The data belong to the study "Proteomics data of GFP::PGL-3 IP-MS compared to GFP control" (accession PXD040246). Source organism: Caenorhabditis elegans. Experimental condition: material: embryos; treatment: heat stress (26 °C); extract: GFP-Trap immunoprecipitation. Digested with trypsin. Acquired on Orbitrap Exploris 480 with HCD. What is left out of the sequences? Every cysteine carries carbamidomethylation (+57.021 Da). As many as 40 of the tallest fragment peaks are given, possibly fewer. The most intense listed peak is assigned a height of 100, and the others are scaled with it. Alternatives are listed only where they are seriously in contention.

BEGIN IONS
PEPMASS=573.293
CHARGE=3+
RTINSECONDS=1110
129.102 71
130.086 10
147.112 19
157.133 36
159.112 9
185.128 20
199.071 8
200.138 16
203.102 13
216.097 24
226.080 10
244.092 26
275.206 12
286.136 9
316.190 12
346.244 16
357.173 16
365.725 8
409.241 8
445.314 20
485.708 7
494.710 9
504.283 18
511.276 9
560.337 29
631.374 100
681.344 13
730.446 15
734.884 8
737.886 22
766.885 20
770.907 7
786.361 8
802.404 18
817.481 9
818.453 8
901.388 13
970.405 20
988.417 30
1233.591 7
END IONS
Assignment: NELKEDGDSVADVAKK
Probability correct: 0.99
Elemental formula: C71H120N20O29 | Matched intensity: 79% | Backbone bonds with an ion: 13 of 15 | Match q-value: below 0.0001 | Source protein: FACT complex subunit SSRP1-A (hmg-4, P41848) | Organism: Caenorhabditis elegans | Order not fixed by the main ion series: E5-G7
Annotation: 147.112 -> y1 | 275.206 -> y2 | 346.244 -> y3 | 445.314 -> y4 | 560.337 -> y5 | 631.374 -> y6 | 316.190 -> y6^2 | 730.446 -> y7 | 365.725 -> y7^2 | 817.481 -> y8 | 409.241 -> y8^2 | 1233.591 -> y12 | 681.344 -> y13^2 | 737.886 -> y14^2 | 802.404 -> y15^2 | 244.092 -> b2 | 357.173 -> b3 | 786.361 -> b7 | 901.388 -> b8 | 988.417 -> b9 | 494.710 -> b9^2 | 129.102 -> y1-18 | 130.086 -> y1-17 | 226.080 -> b2-18 | 970.405 -> b9-18 | 485.708 -> b9-18^2 | 216.097 -> a2 | 200.138 -> AK internal | 286.136 -> VAD internal